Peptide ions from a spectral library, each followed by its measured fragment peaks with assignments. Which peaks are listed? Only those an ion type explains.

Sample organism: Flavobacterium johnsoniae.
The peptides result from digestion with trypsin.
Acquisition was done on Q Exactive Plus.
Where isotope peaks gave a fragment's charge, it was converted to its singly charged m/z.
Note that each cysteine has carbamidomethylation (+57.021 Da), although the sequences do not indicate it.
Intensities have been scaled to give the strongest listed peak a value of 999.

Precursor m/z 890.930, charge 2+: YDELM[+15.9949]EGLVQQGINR
136.08	289	Imm-Y
279.10	584	b2
408.14	458	b3
459.27	277	y4
587.32	286	y5
715.38	783	y6
814.45	636	y7
984.56	591	y9
1113.60	999	y10
1196.63	396	y11-CH4SO
Probability correct: 99%

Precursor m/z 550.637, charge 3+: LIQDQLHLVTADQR
158.09	61	y1-NH3
175.12	151	y1
199.18	999	a2
227.17	161	b2
303.18	777	y2
590.29	120	y5
689.36	431	y6
703.37	92	y12-H2O++
703.86	375	y12-NH3++
802.44	247	y7
939.50	230	y8
1052.60	125	y9
Probability correct: 99%

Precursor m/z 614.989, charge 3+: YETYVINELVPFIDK
136.08	183	Imm-Y
217.13	124	PF-CO internal
226.08	32	NE-H2O internal
228.13	75	IN internal
244.09	86	NE internal
245.13	159	PF internal
262.14	139	y2
265.12	193	a2
293.11	98	b2
310.17	118	y5++
357.17	94	INE internal
358.21	89	PFI internal
364.19	52	TYV internal
375.22	108	y3
376.15	137	b3-H2O
394.16	124	b3
473.24	125	PFID internal
522.29	82	y4
539.21	42	b4-H2O
619.34	999	y5
638.28	54	b5-H2O
656.29	61	b5
718.41	151	y6
831.50	107	y7
Probability correct: 99%